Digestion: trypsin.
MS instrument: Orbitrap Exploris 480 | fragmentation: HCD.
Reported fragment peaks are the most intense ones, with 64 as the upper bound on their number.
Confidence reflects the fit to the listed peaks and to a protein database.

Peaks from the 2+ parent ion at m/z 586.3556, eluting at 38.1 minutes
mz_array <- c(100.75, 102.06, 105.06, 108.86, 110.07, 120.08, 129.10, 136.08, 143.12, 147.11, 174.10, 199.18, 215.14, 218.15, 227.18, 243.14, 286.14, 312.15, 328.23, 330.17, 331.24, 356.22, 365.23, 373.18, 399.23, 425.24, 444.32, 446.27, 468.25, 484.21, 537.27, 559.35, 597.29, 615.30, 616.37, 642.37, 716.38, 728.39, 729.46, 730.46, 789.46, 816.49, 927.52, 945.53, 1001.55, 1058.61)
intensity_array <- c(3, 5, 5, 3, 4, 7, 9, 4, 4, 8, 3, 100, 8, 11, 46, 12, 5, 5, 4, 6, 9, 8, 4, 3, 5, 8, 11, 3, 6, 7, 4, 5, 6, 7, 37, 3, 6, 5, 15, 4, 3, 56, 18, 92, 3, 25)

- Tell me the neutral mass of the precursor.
  Neutral mass = 2 × (m/z − 1.00728) = 1170.697 Da.

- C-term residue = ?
  K, lysine.

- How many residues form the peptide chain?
  The peptide is 11 residues long.

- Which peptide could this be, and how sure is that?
  ILESLGDLLAK (99%)

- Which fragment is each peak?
    102.06 Imm-E
  129.10 y1-H2O
  147.11 y1
  199.18 a2
  215.14 int LE-CO
  218.15 y2
  227.18 b2
  243.14 int LE
  286.14 int LGD
  312.15 int LES-H2O
  328.23 a3
  330.17 int LES
  331.24 y3
  356.22 b3
  365.23 y7 2+
  373.18 int SLGD
  399.23 int LGDL
  425.24 b4-H2O
  444.32 y4
  559.35 y5
  616.37 y6
  728.39 b7
  816.49 y8
  927.52 y9-H2O
  945.53 y9
  1058.61 y10

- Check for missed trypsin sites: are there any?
  Missed cleavages: none.

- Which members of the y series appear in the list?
  y1, y2, y3, y4, y5, y6, y7, y8, y9 and y10.

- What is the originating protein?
  TetR/AcrR family transcriptional regulator (C3Y92_12175, A0A4P6HLQ0, Solidesulfovibrio carbinolicus), residues 19 to 29.